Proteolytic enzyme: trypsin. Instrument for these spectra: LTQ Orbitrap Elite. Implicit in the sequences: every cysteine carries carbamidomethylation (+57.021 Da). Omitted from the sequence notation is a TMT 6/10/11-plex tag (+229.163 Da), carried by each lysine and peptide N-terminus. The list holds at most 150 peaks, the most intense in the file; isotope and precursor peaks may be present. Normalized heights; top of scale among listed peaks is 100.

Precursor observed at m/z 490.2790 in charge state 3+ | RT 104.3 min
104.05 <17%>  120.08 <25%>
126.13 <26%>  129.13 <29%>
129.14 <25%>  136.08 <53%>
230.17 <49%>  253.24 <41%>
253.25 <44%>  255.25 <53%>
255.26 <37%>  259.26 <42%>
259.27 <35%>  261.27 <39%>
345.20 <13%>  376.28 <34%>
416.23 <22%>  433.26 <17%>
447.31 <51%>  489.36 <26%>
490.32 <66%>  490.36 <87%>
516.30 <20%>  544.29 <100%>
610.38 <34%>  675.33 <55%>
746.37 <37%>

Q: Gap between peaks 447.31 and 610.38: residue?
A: The two peaks differ by 163.07; this matches tyrosine (Y), residue mass 163.06.

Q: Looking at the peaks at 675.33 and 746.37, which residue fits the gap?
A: The two peaks differ by 71.04; this matches alanine (A), residue mass 71.04.

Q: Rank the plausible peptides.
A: DAQMALYAK [0.99]

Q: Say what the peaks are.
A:
104.05	imm(M)
126.13	reporter
129.13	reporter
129.14	reporter
136.08	imm(Y)
230.17	tag ion
345.20	b1
376.28	y1
416.23	b2
447.31	y2
516.30	a3
544.29	b3
610.38	y3
675.33	b4
746.37	b5

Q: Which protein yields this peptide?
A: NAD(P) transhydrogenase, mitochondrial (MGAL_10B079845, A0A8B6HSX3), residues 290 to 298.

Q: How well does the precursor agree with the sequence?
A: Computed m/z 490.2793, giving -0.7 ppm error.

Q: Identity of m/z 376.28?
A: You are looking at y1 at m/z 376.28, which corresponds to the last residue (K), charge 1+.